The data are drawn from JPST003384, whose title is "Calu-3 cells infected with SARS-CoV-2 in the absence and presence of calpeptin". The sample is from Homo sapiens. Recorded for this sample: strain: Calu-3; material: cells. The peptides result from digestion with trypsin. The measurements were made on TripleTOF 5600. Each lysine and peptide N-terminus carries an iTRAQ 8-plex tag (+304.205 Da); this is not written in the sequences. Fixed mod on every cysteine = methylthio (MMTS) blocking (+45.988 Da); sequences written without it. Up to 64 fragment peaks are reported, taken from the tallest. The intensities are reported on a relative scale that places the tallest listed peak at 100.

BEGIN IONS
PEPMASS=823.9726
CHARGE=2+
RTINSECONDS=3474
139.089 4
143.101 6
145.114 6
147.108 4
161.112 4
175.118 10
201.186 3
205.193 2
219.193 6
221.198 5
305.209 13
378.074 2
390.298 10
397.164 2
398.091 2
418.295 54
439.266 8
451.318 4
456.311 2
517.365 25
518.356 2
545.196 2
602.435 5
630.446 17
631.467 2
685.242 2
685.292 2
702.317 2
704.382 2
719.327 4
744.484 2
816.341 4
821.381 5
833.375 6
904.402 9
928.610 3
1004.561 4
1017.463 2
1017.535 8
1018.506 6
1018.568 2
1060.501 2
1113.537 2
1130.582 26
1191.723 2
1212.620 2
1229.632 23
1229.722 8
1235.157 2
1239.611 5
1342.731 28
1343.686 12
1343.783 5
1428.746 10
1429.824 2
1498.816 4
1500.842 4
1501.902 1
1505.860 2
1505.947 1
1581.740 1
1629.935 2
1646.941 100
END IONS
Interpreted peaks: 175.12 = y1 | 719.33 = y6 | 833.38 = y7 | 904.40 = y8 | 1130.58 = y10 | 1229.63 = y11 | 418.30 = b1 | 517.37 = b2 | 630.45 = b3 | 928.61 = b6 | 439.27 = y4-NH3 | 702.32 = y6-NH3 | 816.34 = y7-NH3 | 1113.54 = y10-NH3 | 1212.62 = y11-NH3 | 1342.73 = b10-NH3 | 390.30 = a1 | 1646.94 = p | 305.21 = tag ion
Candidate peptides:
* LVILANNCPALR	99%
PTMs: only the fixed ones | Formula: C65[13C]7H127N20[15N]O18S2 | Precursor mass error: -0.5 ppm | Share of listed intensity explained: 67% | Organism: Homo sapiens | Observed mass: 1645.931 Da | Residues the ladder does not order: N7-L11